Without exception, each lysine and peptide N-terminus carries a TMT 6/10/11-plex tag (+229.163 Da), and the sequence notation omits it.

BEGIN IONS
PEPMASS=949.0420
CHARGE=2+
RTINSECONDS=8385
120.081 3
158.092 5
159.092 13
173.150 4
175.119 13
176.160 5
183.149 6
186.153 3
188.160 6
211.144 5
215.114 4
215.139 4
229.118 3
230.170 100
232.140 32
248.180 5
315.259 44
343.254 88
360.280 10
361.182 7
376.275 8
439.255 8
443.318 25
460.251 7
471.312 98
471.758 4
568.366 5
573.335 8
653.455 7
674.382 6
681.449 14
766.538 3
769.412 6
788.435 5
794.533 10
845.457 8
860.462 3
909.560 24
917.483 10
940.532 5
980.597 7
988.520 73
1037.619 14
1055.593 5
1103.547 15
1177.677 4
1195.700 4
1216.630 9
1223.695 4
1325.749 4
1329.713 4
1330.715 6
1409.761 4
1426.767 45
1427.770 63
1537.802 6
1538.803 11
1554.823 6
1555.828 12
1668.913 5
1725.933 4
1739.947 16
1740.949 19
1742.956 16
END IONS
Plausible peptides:
- LQPLLDAGWTLVEGR [99%]
Formula: C84[13C]4H142N21[15N]O24; Monoisotopic mass: 1896.0672 Da; Observed mass: 1896.069 Da; Residues whose order the peaks leave open: none
Explained peaks: 175.119 = y1+, 232.140 = y2+, 361.182 = y3+, 460.251 = y4+, 573.335 = y5+, 674.382 = y6+, 860.462 = y7+, 917.483 = y8+, 988.520 = y9+, 1103.547 = y10+, 1216.630 = y11+, 1329.713 = y12+, 1426.767 = y13+, 1554.823 = y14+, 343.254 = b1+, 471.312 = b2+, 568.366 = b3+, 681.449 = b4+, 794.533 = b5+, 909.560 = b6+, 980.597 = b7+, 1037.619 = b8+, 1223.695 = b9+, 158.092 = y1-NH3+, 215.114 = y2-NH3+, 1537.802 = y14-NH3+, 315.259 = a1+, 443.318 = a2+, 653.455 = a4+, 766.538 = a5+, 1195.700 = a9+, 940.532 = precursor-NH3++, 183.149 = int PL-CO, 211.144 = int PL, 215.139 = int TL, 229.118 = int LD, 439.255 = int PLLD, 159.092 = Imm-W, 230.170 = tag ion, 1330.715 = y12+ isotope, 1427.770 = y13+ isotope, 1538.803 = y14-NH3+ isotope, 1555.828 = y14+ isotope

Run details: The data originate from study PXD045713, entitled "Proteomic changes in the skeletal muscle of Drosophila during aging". Sample: Drosophila melanogaster. The sample: run type: fraction series; strain: w1118; material: thorax (skeletal muscle), male; mixed conditions: age 1 week and 8 weeks; fraction: 12. Digestion: trypsin. Mass spectrometer: Orbitrap Fusion. Fragmentation method: HCD.